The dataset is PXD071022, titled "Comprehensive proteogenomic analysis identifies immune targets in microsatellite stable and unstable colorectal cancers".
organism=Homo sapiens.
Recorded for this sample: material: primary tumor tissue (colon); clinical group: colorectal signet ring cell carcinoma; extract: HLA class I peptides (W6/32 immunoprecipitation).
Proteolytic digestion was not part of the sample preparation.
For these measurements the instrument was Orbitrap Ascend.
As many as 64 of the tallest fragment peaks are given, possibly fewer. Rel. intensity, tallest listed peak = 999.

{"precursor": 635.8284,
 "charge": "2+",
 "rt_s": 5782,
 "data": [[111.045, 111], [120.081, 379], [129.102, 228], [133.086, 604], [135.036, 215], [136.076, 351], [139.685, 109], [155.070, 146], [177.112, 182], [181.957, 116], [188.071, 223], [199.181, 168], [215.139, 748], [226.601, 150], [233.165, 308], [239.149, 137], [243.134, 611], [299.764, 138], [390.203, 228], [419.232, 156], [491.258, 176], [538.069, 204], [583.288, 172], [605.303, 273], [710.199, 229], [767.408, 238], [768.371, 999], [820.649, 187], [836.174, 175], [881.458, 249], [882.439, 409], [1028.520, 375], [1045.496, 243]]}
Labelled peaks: 491.258 is y_4; 605.303 is y_5; 768.371 is y_6; 881.458 is y_7; 1028.520 is y_8; 243.134 is b_2; 390.203 is b_3; 215.139 is a_2; 120.081 is F immonium; 136.076 is Y immonium
First choice: LEFIYNKTGW, 99%
Modifications: none
Formula: C62H87N13O16
Monoisotopic mass: 1269.6394 Da
Precursor mass error: +2.3 ppm
Share of listed intensity explained: 48%
Backbone bonds with an ion: 5 of 9
Protein match: Dolichyl-diphosphooligosaccharide--protein glycosyltransferase subunit TUSC3 (TUSC3, Q13454)
Protein positions: 222-231
Organism: Homo sapiens